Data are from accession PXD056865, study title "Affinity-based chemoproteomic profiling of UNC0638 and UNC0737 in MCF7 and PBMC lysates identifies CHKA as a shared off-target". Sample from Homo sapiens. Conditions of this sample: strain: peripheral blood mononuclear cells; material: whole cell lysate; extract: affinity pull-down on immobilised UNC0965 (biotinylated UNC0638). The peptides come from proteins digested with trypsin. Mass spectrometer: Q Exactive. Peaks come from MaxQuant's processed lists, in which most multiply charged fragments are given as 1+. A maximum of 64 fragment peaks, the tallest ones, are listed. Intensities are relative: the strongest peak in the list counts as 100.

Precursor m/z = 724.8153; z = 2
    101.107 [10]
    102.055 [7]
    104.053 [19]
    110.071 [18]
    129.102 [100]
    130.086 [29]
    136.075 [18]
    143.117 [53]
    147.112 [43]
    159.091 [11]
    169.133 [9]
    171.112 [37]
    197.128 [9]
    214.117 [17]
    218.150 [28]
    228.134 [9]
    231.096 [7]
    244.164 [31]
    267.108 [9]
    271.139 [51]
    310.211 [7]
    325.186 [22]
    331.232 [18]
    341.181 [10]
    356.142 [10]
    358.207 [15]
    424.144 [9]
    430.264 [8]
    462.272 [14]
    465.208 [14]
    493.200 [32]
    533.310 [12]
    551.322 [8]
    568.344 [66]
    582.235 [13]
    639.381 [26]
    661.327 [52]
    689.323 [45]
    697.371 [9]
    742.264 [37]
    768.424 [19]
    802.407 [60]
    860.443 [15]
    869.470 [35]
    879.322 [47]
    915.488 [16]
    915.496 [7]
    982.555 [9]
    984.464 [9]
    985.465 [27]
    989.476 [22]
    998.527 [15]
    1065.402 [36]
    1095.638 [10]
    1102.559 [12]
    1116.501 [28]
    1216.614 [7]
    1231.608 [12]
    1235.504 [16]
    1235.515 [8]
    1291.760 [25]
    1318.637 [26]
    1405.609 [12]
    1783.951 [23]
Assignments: 147.112 = y1 +K, 582.235 = y5, 742.264 = y6 +C(+57.02), 879.322 = y7 +H, 1065.402 = y8 +W, 1235.515 = y10 +GI, 214.117 = b2 +(+43.01)-AV, 271.139 = b3 +G, 129.102 = y1-H2O, 130.086 = y1-NH3, 101.107 = Imm-K, 104.053 = Imm-M, 110.071 = Imm-H, 159.091 = Imm-W
Call: (+43.01)-AVGIWHC(+57.02)GSC(+57.02)MK
Posterior probability: 80%
Neutral mass: 1447.616 Da